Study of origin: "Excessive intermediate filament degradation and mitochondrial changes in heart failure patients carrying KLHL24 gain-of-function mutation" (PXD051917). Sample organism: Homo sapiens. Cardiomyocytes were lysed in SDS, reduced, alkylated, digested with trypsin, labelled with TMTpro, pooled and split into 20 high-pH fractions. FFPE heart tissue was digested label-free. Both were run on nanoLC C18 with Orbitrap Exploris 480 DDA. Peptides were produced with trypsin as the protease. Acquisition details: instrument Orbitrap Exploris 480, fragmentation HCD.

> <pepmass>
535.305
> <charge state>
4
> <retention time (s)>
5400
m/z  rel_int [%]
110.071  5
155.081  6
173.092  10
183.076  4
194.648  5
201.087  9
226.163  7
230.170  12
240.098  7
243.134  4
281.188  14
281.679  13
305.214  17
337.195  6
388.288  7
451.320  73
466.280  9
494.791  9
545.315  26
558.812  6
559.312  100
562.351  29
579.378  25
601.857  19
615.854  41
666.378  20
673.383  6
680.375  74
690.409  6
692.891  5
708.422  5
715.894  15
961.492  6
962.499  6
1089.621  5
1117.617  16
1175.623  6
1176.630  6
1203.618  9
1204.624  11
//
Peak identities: 451.320 = y1 +K[+304.2071], 226.163 = y1²⁺, 579.378 = y2 +Q, 708.422 = y3 +E, 466.280 = b5²⁺, 494.791 = b6²⁺ +G, 1117.617 = b7 +E, 559.312 = b7²⁺, 615.854 = b8²⁺ +L, 680.375 = b9²⁺ +E, 715.894 = b10²⁺ +A, 562.351 = y2-NH3, 281.679 = y2-NH3²⁺, 690.409 = y3-H2O, 1089.621 = a7, 173.092 = int. EA-CO, 183.076 = int. EA-H2O, 201.087 = int. EA, 243.134 = int. EL, 305.214 = intact tag
Putative IDs: {"[+304.2071]-VRELEGELEAEQK[+304.2071]": "99%"}
Molecular formula: C80[13C]14H158N20[15N]4O31 | Monoisotopic mass: 2137.1876 Da | Bond coverage: 8 of 12 | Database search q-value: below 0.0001 | Neutral mass: 2137.191 Da | Order not fixed by the main ion series: V1-E5